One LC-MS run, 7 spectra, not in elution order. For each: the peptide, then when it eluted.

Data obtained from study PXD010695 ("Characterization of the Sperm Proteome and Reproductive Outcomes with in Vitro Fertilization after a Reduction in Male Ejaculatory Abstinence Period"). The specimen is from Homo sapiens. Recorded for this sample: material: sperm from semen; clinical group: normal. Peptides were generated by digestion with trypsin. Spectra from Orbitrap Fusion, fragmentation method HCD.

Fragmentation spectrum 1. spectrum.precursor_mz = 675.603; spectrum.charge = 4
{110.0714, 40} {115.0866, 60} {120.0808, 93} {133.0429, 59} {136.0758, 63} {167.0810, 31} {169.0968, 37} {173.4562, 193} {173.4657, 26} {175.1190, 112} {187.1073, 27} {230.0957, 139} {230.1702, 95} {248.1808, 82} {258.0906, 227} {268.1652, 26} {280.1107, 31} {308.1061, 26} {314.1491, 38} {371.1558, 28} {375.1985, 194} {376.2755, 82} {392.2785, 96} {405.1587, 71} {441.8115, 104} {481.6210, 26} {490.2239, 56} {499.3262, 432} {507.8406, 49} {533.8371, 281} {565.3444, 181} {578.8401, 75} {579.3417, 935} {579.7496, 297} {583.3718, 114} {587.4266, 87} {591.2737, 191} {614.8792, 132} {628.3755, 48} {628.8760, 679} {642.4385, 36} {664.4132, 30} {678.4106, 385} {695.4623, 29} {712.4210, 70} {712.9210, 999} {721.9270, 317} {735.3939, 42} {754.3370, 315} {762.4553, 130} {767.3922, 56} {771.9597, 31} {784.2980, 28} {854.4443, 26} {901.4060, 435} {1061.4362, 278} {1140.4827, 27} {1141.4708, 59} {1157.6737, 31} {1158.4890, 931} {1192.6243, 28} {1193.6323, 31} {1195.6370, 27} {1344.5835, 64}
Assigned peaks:
- y1 +R, 175.1190
- y3 +AE, 375.1985
- y4 +D, 490.2239
- y5 +T, 591.2737
- y6 +Y, 754.3370
- y7 +F, 901.4060
- y8 +C[+57.0215], 1061.4362
- y9 +P, 1158.4890
- y9++, 579.7496
- y11 +SV, 1344.5835
- b1 +[+229.1629]-K[+229.1629], 587.4266
- b3++ +PV, 392.2785
- b4++ +V, 441.8115
- b5++ +D, 499.3262
- b6 +C[+57.0215], 1157.6737
- b6++, 579.3417
- b7++ +V, 628.8760
- b8++ +V, 678.4106
- b9++ +S, 721.9270
- y9-H2O, 1140.4827
- y9-NH3, 1141.4708
- b9-H2O++, 712.9210
- b10-H2O++, 762.4553
- VS-H2O internal, 169.0968
- VS internal, 187.1073
- PC[+57.0215]-CO internal, 230.0957
- PC[+57.0215] internal, 258.0906
- C[+57.0215]F-CO internal, 280.1107
- C[+57.0215]F internal, 308.1061
- PC[+57.0215]F internal, 405.1587
- PC[+57.0215]FYTD internal, 784.2980
- imm. F, 120.0808
- imm. C(cam), 133.0429
- imm. Y, 136.0758
- whole tag, 230.1702
Potential peptides:
1. [+229.1629]-K[+229.1629]PVVDC[+57.0215]VVSVPC[+57.0215]FYTDAER 0.99
tR = 27.8 min

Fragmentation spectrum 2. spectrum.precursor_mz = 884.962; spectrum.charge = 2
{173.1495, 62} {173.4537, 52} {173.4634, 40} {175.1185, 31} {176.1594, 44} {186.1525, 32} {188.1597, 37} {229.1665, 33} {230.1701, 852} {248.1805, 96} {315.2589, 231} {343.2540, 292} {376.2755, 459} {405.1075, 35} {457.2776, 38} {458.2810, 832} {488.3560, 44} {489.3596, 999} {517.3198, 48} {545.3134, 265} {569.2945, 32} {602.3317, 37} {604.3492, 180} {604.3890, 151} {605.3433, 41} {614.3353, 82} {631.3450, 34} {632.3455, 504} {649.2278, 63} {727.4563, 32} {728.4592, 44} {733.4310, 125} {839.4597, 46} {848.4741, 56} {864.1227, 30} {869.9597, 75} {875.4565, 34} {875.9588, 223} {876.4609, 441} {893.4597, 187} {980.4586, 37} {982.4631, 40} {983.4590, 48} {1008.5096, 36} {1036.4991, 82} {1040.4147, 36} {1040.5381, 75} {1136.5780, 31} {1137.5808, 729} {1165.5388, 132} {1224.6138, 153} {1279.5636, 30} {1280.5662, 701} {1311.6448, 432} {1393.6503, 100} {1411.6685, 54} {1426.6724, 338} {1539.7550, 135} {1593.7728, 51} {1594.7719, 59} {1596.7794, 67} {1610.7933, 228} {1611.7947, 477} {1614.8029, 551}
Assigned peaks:
- y1 +K[+229.1629], 376.2755
- y2 +L, 489.3596
- y3 +D, 604.3890
- y4 +E, 733.4310
- y5 +C[+57.0215], 893.4597
- y7 +PF, 1137.5808
- y7++, 569.2945
- y8 +S, 1224.6138
- y9 +S, 1311.6448
- y10 +D, 1426.6724
- b1 +[+229.1629]-I, 343.2540
- b2 +D, 458.2810
- b3 +S, 545.3134
- b4 +S, 632.3455
- b6 +PF, 876.4609
- b7 +C[+57.0215], 1036.4991
- b8 +E, 1165.5388
- b9 +D, 1280.5662
- b10 +L, 1393.6503
- y5-H2O, 875.4565
- b4-H2O, 614.3353
- a1, 315.2589
- a3, 517.3198
- a4, 604.3492
- a6, 848.4741
- parent-H2O++, 875.9588
- C[+57.0215]ED internal, 405.1075
- PFC[+57.0215]ED internal, 649.2278
- whole tag, 230.1701
Potential peptides:
1. [+229.1629]-IDSSPFC[+57.0215]EDLK[+229.1629] 0.99
tR = 27.0 min

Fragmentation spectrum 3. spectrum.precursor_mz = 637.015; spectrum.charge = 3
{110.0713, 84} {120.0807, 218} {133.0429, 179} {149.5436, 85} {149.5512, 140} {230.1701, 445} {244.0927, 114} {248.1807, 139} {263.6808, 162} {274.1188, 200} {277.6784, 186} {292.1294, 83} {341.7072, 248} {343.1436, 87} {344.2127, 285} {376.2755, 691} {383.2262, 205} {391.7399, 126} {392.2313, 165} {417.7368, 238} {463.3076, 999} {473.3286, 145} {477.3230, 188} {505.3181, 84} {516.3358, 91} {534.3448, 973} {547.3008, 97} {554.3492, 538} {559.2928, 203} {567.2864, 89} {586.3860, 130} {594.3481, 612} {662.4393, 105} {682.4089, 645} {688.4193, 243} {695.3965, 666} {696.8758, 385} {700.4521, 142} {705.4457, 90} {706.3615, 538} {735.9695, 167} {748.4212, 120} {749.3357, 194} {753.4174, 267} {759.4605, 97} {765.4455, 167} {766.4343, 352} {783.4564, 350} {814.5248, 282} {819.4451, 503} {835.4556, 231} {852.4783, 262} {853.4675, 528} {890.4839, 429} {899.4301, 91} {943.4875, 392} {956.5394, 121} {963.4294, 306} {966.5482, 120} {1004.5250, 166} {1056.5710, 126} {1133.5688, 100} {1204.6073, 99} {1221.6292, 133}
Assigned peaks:
- y1 +K[+229.1629], 376.2755
- y2 +S, 463.3076
- y3 +M, 594.3481
- y4 +T, 695.3965
- y5 +A, 766.4343
- y6 +S, 853.4675
- y7 +L, 966.5482
- b1 +[+229.1629]-N, 344.2127
- b3 +PL, 554.3492
- b4 +Q, 682.4089
- b5 +T, 783.4564
- b6 +C[+57.0215], 943.4875
- b7 +L, 1056.5710
- y5-H2O, 748.4212
- y6-H2O, 835.4556
- b5-H2O, 765.4455
- imm. C(cam), 133.0429
- whole tag, 230.1701
Potential peptides:
1. [+229.1629]-NPLQTC[+57.0215]LSATMSK[+229.1629] 0.99
tR = 27.1 min

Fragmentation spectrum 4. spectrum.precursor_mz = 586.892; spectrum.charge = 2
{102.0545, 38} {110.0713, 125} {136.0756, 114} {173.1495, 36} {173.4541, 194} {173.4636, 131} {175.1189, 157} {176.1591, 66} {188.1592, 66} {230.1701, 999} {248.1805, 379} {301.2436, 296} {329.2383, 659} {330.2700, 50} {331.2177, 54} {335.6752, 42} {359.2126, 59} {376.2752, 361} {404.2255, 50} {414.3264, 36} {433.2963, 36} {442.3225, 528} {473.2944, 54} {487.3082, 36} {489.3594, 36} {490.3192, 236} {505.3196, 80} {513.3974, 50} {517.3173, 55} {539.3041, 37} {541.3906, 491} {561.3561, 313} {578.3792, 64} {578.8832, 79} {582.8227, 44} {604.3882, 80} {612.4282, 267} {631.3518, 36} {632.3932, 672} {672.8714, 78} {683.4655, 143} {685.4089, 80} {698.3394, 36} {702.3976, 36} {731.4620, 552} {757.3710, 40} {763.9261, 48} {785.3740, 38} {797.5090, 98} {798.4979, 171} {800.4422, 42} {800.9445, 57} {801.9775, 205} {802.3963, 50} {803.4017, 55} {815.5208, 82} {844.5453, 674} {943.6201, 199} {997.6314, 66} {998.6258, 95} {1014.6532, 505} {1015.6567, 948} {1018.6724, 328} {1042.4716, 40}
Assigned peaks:
- y1 +K[+229.1629], 376.2752
- y2 +N, 490.3192
- y3 +A, 561.3561
- y4 +A, 632.3932
- y5 +V, 731.4620
- y6 +L, 844.5453
- b1 +[+229.1629]-V, 329.2383
- b2 +L, 442.3225
- b3 +V, 541.3906
- b4 +A, 612.4282
- b5 +A, 683.4655
- b6 +N, 797.5090
- y2-NH3, 473.2944
- a1, 301.2436
- a2, 414.3264
- a3, 513.3974
- parent-NH3++, 578.3792
- whole tag, 230.1701
- parent-NH3++ M+1, 578.8832
Potential peptides:
1. [+229.1629]-VLVAANK[+229.1629] 0.99
tR = 20.0 min

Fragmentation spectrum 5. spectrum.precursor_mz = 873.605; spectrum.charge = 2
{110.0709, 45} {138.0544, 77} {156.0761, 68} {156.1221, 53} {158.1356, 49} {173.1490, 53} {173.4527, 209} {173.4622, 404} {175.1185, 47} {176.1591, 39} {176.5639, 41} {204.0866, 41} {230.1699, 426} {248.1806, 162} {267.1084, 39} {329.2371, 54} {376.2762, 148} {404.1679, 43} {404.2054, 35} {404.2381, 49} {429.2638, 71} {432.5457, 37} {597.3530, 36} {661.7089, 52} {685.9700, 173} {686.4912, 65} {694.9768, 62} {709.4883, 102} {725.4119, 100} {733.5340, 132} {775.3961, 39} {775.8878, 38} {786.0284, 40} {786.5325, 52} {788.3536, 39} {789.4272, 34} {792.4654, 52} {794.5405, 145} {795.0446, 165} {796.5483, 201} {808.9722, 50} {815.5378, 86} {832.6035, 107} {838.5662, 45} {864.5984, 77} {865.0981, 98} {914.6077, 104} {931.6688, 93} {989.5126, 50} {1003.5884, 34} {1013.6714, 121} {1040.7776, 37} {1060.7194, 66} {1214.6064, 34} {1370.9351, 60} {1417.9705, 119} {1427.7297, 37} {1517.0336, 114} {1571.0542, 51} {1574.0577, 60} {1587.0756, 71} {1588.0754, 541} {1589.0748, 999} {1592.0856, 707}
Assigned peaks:
- y1 +K[+229.1629], 376.2762
- y2 +K[+229.1629], 733.5340
- y3 +V, 832.6035
- y4 +V, 931.6688
- y5 +E, 1060.7194
- y6 +K[+229.1629], 1417.9705
- y6++, 709.4883
- b1 +[+229.1629]-V, 329.2371
- b2 +K[+229.1629], 686.4912
- b3 +E, 815.5378
- b4 +V, 914.6077
- b5 +V, 1013.6714
- b6 +K[+229.1629], 1370.9351
- b6++, 685.9700
- parent-H2O++, 864.5984
- parent-NH3++, 865.0981
- whole tag, 230.1699
Potential peptides:
1. [+229.1629]-VK[+229.1629]EVVK[+229.1629]K[+229.1629] 0.99
tR = 16.0 min

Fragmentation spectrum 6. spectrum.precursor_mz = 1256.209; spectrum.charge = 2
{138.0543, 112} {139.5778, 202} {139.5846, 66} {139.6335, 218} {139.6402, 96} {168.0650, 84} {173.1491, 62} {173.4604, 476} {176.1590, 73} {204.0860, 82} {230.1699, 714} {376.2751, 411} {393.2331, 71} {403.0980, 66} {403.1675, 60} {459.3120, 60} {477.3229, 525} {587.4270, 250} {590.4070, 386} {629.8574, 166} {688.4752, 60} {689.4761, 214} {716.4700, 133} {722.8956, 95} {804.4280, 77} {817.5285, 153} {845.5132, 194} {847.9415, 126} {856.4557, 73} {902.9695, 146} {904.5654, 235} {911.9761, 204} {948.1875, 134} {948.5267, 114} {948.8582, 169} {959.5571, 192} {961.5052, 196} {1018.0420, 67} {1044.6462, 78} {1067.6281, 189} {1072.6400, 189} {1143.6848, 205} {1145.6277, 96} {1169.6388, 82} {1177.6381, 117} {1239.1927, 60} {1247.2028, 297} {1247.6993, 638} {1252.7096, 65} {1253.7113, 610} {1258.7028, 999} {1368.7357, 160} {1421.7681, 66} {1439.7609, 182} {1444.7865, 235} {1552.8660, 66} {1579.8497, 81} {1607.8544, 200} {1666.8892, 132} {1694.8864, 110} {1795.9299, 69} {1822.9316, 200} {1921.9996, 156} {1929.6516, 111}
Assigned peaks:
- y1 +K[+229.1629], 376.2751
- y2 +T, 477.3229
- y3 +I, 590.4070
- y4 +V, 689.4761
- y5 +Q, 817.5285
- y6 +S, 904.5654
- y7 +Y, 1067.6281
- y8 +W, 1253.7113
- y9 +D, 1368.7357
- y10 +A, 1439.7609
- y11 +L, 1552.8660
- y12 +N, 1666.8892
- y13 +E, 1795.9299
- b1 +[+229.1629]-K[+229.1629], 587.4270
- b2 +E, 716.4700
- b3 +E, 845.5132
- b4 +N, 959.5571
- b5 +L, 1072.6400
- b6 +A, 1143.6848
- b7 +D, 1258.7028
- b7++, 629.8574
- b8 +W, 1444.7865
- b8++, 722.8956
- b9 +Y, 1607.8544
- b9++, 804.4280
- b10 +S, 1694.8864
- b10++, 847.9415
- b11 +Q, 1822.9316
- b11++, 911.9761
- b12 +V, 1921.9996
- b12++, 961.5052
- b13++ +I, 1018.0420
- y2-H2O, 459.3120
- y10-H2O, 1421.7681
- b11-H2O++, 902.9695
- a2, 688.4752
- a5, 1044.6462
- a9, 1579.8497
- parent-H2O++, 1247.2028
- parent-NH3++, 1247.6993
- whole tag, 230.1699
Potential peptides:
1. [+229.1629]-K[+229.1629]EENLADWYSQVITK[+229.1629] 0.99
tR = 31.4 min

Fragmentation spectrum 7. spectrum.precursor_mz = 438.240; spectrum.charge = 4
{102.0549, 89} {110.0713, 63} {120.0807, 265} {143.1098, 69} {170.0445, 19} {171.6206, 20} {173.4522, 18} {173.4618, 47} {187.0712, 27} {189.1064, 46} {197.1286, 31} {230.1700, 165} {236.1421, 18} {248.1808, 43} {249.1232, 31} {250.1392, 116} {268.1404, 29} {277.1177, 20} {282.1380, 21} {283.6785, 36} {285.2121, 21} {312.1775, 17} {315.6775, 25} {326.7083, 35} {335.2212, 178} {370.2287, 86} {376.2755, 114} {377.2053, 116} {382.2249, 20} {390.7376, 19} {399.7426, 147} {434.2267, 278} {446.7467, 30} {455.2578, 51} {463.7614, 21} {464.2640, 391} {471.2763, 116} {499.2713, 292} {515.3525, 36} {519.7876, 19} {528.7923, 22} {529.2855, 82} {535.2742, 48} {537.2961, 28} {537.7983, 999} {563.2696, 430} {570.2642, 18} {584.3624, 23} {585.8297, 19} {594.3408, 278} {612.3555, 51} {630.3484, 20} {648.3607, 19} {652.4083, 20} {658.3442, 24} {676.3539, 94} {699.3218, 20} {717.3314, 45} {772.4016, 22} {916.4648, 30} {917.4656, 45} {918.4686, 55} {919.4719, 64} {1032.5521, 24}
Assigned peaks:
- y1 +K[+229.1629], 376.2755
- y3++ +HR, 335.2212
- y4++ +E, 399.7426
- y5++ +E, 464.2640
- y6++ +F, 537.7983
- y7++ +I, 594.3408
- b1 +[+229.1629]-M[+15.9949], 377.2053
- b2 +G, 434.2267
- b3 +E, 563.2696
- b4 +I, 676.3539
- y2-NH3, 515.3525
- y3-NH3, 652.4083
- y3-NH3++, 326.7083
- y4-H2O++, 390.7376
- y5-H2O++, 455.2578
- y6-H2O++, 528.7923
- y6-NH3++, 529.2855
- y7-NH3++, 585.8297
- b2-CH4SO, 370.2287
- b3-CH4SO, 499.2713
- b4-CH4SO, 612.3555
- b4-H2O, 658.3442
- a3, 535.2742
- a4, 648.3607
- GE internal, 187.0712
- FE-CO internal, 249.1232
- FE internal, 277.1177
- imm. E, 102.0549
- imm. H, 110.0713
- imm. F, 120.0807
- whole tag, 230.1700
Potential peptides:
1. [+229.1629]-M[+15.9949]GEIFEEHRK[+229.1629] 0.99
tR = 15.1 min